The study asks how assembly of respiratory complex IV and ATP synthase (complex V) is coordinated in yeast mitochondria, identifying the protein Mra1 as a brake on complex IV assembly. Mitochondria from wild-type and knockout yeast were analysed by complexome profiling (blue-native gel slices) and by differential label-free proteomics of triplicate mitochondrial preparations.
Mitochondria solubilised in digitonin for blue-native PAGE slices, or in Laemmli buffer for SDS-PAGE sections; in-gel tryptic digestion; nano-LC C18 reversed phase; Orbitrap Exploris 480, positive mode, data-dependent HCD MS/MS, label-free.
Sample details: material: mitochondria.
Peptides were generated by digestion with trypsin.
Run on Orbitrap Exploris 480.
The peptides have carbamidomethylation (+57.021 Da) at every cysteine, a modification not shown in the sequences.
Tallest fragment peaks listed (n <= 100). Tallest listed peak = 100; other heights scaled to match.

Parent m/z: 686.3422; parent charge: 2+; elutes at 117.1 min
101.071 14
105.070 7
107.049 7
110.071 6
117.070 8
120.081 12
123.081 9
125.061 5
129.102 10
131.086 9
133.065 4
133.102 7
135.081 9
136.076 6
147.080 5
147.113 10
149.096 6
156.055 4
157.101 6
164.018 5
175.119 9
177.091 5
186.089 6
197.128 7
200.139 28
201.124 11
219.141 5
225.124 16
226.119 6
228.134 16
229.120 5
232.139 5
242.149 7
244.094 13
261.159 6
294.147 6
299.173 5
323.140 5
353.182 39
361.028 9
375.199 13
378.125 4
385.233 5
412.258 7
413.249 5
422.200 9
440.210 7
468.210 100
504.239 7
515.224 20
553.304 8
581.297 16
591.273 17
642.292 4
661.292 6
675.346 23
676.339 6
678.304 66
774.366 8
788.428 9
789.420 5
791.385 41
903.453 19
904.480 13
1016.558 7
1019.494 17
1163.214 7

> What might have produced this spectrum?
(-17.03)-QLQDLLSSENNK (99%)

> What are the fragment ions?
147.113: y1+ | 261.159: y2+ | 375.199: y3+ | 504.239: y4+ | 591.273: y5+ | 678.304: y6+ | 791.385: y7+ | 904.480: y8+ | 1019.494: y9+ | 225.124: b2+ | 353.182: b3+ | 468.210: b4+ | 581.297: b5+ | 129.102: y1-H2O+ | 774.366: y7-NH3+ | 197.128: a2+ | 201.124: internal-LS | 229.120: internal-DL | 242.149: internal-LQ | 244.094: internal-QD | 101.071: immonium Q